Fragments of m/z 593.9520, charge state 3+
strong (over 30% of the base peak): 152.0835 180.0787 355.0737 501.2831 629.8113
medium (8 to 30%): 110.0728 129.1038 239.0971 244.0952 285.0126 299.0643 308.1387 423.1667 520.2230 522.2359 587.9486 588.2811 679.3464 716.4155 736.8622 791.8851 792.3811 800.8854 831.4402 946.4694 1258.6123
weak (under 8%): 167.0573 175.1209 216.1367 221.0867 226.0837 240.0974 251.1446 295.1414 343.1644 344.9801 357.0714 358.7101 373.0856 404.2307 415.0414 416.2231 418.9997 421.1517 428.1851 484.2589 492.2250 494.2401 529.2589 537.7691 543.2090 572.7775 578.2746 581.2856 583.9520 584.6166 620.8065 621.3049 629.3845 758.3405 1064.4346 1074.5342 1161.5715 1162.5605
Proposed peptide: [Acetyl]-HQDVPSQDDSKPTQR
P(correct): 99%
Alternative assignments: nothing close
Mods: acetylation on the N-terminus; Molecular formula: C72H114N24O29; Intensity explained: 66%; Species: Homo sapiens; Neutral mass: 1778.834 Da
Peak labels:
mz,ion
110.07,imm H
152.08,a1
175.12,y1
180.08,b1
216.14,internal-SK
244.10,internal-QD
251.14,y4++
308.14,b2
343.16,internal-QDV
358.71,y6++
404.23,y3
416.22,y7++
423.17,b3
428.19,internal-PSQD
484.26,y4-NH3
494.24,a4
501.28,y4
522.24,b4
529.26,y9-NH3++
537.77,y9++
543.21,internal-PSQDD
572.78,y10-NH3++
581.29,y10++
587.95,precursor-H2O+++
588.28,precursor-NH3+++
620.81,y11-H2O++
621.30,y11-NH3++
629.38,y5
629.81,y11++
679.35,y12++
716.42,y6
736.86,y13++
791.89,y14-H2O++
792.38,y14-NH3++
800.89,y14++
831.44,y7
946.47,y8
1064.43,b9
1074.53,y9
1161.57,y10
1258.61,y11

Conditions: organism=Homo sapiens. Protein cleavage by trypsin. The technique used to fragment the peptides was HCD.